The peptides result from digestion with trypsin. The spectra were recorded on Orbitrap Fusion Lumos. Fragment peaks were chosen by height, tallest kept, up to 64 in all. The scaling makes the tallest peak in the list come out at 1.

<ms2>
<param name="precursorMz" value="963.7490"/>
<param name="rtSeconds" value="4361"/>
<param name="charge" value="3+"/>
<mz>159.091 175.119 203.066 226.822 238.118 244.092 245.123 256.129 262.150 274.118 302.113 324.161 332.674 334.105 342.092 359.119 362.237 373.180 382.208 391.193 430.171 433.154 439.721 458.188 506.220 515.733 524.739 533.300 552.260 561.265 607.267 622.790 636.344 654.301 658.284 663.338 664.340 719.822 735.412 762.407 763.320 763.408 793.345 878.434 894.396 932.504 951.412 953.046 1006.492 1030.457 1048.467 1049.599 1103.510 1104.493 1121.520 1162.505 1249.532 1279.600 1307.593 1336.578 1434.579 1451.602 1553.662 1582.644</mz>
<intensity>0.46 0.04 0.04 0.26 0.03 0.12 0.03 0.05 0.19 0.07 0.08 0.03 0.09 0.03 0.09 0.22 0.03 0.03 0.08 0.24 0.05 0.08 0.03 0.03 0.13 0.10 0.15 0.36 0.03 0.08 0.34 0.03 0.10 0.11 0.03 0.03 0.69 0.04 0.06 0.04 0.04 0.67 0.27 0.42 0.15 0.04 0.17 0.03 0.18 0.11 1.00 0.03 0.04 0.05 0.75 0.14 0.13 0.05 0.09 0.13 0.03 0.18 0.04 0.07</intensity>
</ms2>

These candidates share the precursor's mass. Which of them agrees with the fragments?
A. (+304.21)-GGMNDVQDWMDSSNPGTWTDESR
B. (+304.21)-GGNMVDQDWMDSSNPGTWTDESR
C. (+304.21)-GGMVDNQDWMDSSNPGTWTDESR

B
Matched b and y ions per candidate: 22 for A, 24 for B and 21 for C.

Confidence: almost certain, 99%
Labelled peaks:
  1048.467 y9
  1121.520 b8
  664.340 b4
  763.408 b5
  159.091 immonium W
  878.434 b6
  533.300 b3
  607.267 y5
  793.345 y6
  391.193 y3
  359.119 DQD internal
  262.150 y2
  1006.492 b7
  1451.602 y13
  951.412 y8
  894.396 y7
  524.739 y9^2+
  1162.505 y10
  1249.532 y11
  1336.578 y12
  506.220 y4
  244.092 DQ internal
  1030.457 y9-H2O
  636.344 a4
  515.733 y9-H2O^2+
  1307.593 b9
  433.154 DWM internal
  302.113 DW internal
  1582.644 y14
  274.118 DW-CO internal
  735.412 a5
  1279.600 a9
  256.129 PGT internal
  430.171 QDW internal
  1104.493 b8-NH3
  1553.662 b11
  203.066 DS internal
  175.119 y1
  1103.510 b8-H2O
  658.284 PGTWTD internal
  238.118 PGT-H2O internal
  373.180 y3-H2O
  334.105 MDS internal
  362.237 b1
  458.188 VDQD internal
  245.123 y2-NH3
  1434.579 y13-NH3